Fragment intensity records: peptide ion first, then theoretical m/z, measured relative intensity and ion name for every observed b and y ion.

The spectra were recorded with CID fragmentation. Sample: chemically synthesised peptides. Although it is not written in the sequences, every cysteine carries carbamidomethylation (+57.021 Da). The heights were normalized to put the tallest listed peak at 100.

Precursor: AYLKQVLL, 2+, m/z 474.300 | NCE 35
235.108	24	b(2)+
245.186	21	y(2)+
344.254	2	y(3)+
348.192	11	b(3)+
352.211	8	b(6)++
357.250	3	y(6)++
408.753	93	b(7)++
438.781	3	y(7)++
600.408	20	y(5)+
604.345	2	b(5)+
703.414	56	b(6)+
713.492	49	y(6)+
816.498	100	b(7)+

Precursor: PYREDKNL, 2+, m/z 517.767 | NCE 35
246.145	7	y(2)+
261.123	4	b(2)+
273.637	1	b(4)++
374.240	7	y(3)+
387.709	7	y(6)++
395.198	22	b(6)++
417.224	7	b(3)+
452.220	100	b(7)++
469.241	4	y(7)++
489.267	8	y(4)+
546.267	6	b(4)+
618.309	3	y(5)+
661.294	17	b(5)+
774.410	7	y(6)+
789.389	32	b(6)+
903.432	2	b(7)+
937.474	1	y(7)+

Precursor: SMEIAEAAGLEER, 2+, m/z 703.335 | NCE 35
219.080	5	b(2)+
304.162	9	y(2)+
348.122	16	b(3)+
433.204	41	y(3)+
461.206	22	b(4)+
532.244	14	b(5)+
546.288	13	y(4)+
594.299	2	y(11)++
603.310	100	y(5)+
659.819	2	y(12)++
661.286	20	b(6)+
674.347	54	y(6)+
732.323	24	b(7)+
745.384	52	y(7)+
803.360	51	b(8)+
860.382	10	b(9)+
874.427	46	y(8)+
945.464	91	y(9)+
973.466	28	b(10)+
1058.548	19	y(10)+
1102.509	9	b(11)+
1187.590	26	y(11)+
1231.551	4	b(12)+

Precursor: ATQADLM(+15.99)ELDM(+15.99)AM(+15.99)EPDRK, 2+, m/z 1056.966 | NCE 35
303.214	33	y(2)+
372.188	8	b(4)+
487.215	17	b(5)+
515.294	92	y(4)+
600.299	42	b(6)+
619.281	8	y(10)++
644.336	25	y(5)+
683.802	17	y(11)++
757.320	17	y(12)++
791.372	17	y(6)+
813.862	42	y(13)++
862.409	17	y(7)+
871.376	33	y(14)++
876.377	25	b(8)+
989.461	25	b(9)+
1009.444	100	y(8)+
1021.447	50	y(17)++
1104.488	50	b(10)+
1124.471	17	y(9)+
1237.555	17	y(10)+
1366.598	17	y(11)+
1469.596	17	b(13)+
1513.633	8	y(12)+
1812.781	25	y(15)+

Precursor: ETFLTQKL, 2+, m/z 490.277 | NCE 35
231.098	15	b(2)+
260.197	100	y(2)+
375.231	32	y(6)++
378.166	10	b(3)+
388.255	77	y(3)+
424.729	18	b(7)++
425.755	20	y(7)++
592.298	8	b(5)+
602.387	48	y(5)+
720.356	12	b(6)+
749.456	48	y(6)+
848.451	18	b(7)+